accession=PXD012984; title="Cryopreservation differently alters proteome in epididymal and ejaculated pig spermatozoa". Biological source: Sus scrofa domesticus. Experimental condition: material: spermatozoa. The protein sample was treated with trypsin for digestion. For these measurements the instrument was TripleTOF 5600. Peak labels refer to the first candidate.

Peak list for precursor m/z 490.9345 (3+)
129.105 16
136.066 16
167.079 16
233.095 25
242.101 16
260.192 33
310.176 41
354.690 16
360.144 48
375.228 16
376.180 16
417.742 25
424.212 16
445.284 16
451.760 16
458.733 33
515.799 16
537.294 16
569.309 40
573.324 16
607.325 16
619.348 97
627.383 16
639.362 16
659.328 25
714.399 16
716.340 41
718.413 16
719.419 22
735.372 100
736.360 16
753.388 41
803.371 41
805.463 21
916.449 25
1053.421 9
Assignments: 260.19 y2; 375.23 y3; 619.35 y5; 310.18 y5^2+; 718.41 y6; 451.76 y8^2+; 569.31 b5; 753.39 b7; 735.37 b7-H2O; 736.36 b7-NH3
Assignment: SRPIDPSVPFDLK 90%
Modified residues: none | Formula: C67H107N17O20 | Neutral mass: 1469.782 Da | Order taken from the database: S1-D5, P6-S7, P9-F10, L12-K13